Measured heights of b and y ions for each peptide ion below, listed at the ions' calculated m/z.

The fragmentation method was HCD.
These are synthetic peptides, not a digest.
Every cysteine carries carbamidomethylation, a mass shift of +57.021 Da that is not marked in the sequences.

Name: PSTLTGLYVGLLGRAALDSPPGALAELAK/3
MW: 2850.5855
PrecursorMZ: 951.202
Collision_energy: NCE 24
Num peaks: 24
147.11 24 y1
185.09 13 b2
218.15 14 y2
286.14 11 b3
399.22 40 b4
483.78 25 y10^2
500.27 24 b5
557.29 14 b6
670.38 14 b7
785.95 29 b16^2
818.95 21 y17^2
842.49 30 b17^2
869.51 18 y9
900.01 100 b18^2
932.51 90 b9
943.52 81 b19^2
960.55 61 y20^2
966.56 46 y10
1010.08 27 y21^2
1053.59 68 y11
1091.62 40 y22^2
1104.60 20 b23^2
1176.67 35 y24^2
1227.19 52 y25^2

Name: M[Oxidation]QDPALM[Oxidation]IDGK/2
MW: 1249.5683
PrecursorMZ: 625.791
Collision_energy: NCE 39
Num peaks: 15
147.11 19 y1
204.13 100 y2
276.10 48 b2
319.16 69 y3
391.13 47 b3
430.73 9 y8^2
432.25 44 y4
488.18 2 b4
559.22 9 b5
579.28 31 y5
672.30 6 b6
692.36 20 y6
763.40 11 y7
860.45 51 y8
975.48 3 y9

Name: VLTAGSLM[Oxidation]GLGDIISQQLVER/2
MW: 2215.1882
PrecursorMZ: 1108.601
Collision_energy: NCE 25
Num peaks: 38
175.12 28 y1
213.16 11 b2
304.16 43 y2
314.21 9 b3
385.24 3 b4
403.23 36 y3
442.27 6 b5
516.31 23 y4
529.30 11 b6
642.38 15 b7
644.37 26 y5
772.43 24 y6
787.91 4 y14^2
789.42 21 b8
844.46 6 y15^2
846.44 10 b9
859.46 100 y7
887.97 4 y16^2
916.48 13 y17^2
952.00 17 y18^2
959.52 29 b10
972.55 50 y8
1002.53 34 y19^2
1016.54 13 b11
1059.07 4 y20^2
1085.63 23 y9
1131.57 16 b12
1200.66 17 y10
1244.66 15 b13
1257.68 97 y11
1357.74 16 b14
1370.76 15 y12
1427.79 63 y13
1574.82 31 y14
1687.90 9 y15
1774.94 3 y16
1813.97 3 b18
1831.96 8 y17

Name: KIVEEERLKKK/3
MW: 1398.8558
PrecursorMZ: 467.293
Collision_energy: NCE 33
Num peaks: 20
147.11 23 y1
242.19 5 b2
275.21 13 y2
401.27 11 y6^2
465.79 6 y7^2
516.39 2 y4
530.31 15 y8^2
563.33 12 b9^2
579.85 100 y9^2
599.34 2 b5
627.38 23 b10^2
636.39 82 y10^2
672.49 4 y5
801.53 5 y6
884.48 21 b7
930.57 8 y7
997.57 15 b8
1059.62 21 y8
1125.66 15 b9
1158.68 4 y9

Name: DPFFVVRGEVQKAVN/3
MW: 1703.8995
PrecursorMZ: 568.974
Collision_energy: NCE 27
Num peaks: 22
133.06 13 y1
213.09 23 b2
232.13 3 y2
303.17 1 y3
329.70 1 y6^2
360.16 24 b3
431.26 3 y4
500.78 6 y9^2
507.22 9 b4
524.27 3 b9^2
550.31 22 y10^2
559.32 3 y5
599.85 73 y11^2
606.29 3 b5
658.39 3 y6
673.38 100 y12^2
737.40 3 b13^2
746.92 73 y13^2
786.93 3 b14^2
787.43 3 y7
795.44 2 y14^2
844.45 2 y8

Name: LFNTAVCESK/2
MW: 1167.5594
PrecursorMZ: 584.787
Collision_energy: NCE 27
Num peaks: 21
147.11 3 y1
234.14 10 y2
261.16 49 b2
311.65 1 y5^2
347.17 1 y6^2
363.19 4 y3
375.20 11 b3
397.69 1 y7^2
454.71 4 y8^2
476.25 5 b4
523.22 26 y4
528.24 5 y9^2
547.29 3 b5
622.29 31 y5
646.36 1 b6
693.32 34 y6
794.37 32 y7
908.41 100 y8
935.43 1 b8
1022.46 1 b9
1055.48 14 y9

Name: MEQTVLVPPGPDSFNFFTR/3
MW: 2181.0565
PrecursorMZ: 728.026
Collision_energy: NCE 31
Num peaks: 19
175.12 4 y1
261.09 6 b2
389.15 5 b3
490.20 3 b4
565.77 8 y9^2
570.30 2 y4
589.27 5 b5
594.28 5 y10^2
642.80 22 y11^2
684.35 13 y5
691.33 100 y12^2
702.35 7 b6
801.42 3 b7
918.45 10 y7
1033.47 3 y8
1130.53 3 y9
1187.55 11 y10
1284.60 15 y11
1381.65 5 y12

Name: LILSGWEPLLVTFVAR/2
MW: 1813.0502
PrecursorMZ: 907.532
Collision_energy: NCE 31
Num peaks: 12
175.12 4 y1
227.18 36 b2
508.32 4 y9^2
593.34 6 y5
692.41 6 y6
805.49 4 y7
1015.63 100 y9
1144.67 33 y10
1330.75 13 y11
1387.77 12 y12
1474.81 16 y13
1587.89 5 y14

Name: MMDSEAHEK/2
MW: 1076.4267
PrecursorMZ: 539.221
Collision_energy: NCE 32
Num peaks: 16
147.11 6 y1
263.09 14 b2
276.16 6 y2
350.67 2 y6^2
378.12 6 b3
408.18 3 y7^2
413.21 17 y3
465.15 1 b4
473.70 9 y8^2
484.25 15 y4
613.29 6 y5
700.33 30 y6
802.29 1 b7
815.35 100 y7
931.33 1 b8
946.39 48 y8

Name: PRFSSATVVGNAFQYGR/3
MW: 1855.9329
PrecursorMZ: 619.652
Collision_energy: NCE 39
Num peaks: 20
175.12 60 y1
232.14 15 y2
254.16 12 b2
374.19 8 b7^2
395.20 30 y3
401.23 6 b3
473.26 3 b9^2
523.26 34 y4
575.29 13 b5
646.33 39 b6
670.33 63 y5
741.37 28 y6
747.38 77 b7
846.45 63 b8
855.41 40 y7
912.43 100 y8
945.52 12 b9
1002.54 12 b10
1011.50 44 y9
1116.58 4 b11

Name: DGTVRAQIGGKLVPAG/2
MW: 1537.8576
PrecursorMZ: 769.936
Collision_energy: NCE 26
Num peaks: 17
147.08 1 y2
244.13 98 y3
343.20 10 y4
529.27 4 b5
542.30 5 b11^2
598.84 42 b12^2
648.38 100 b13^2
696.90 7 b14^2
712.42 17 y15^2
728.37 7 b7
732.42 12 b15^2
841.45 15 b8
898.47 5 b9
955.50 7 b10
1083.59 7 b11
1196.67 6 b12
1295.74 51 b13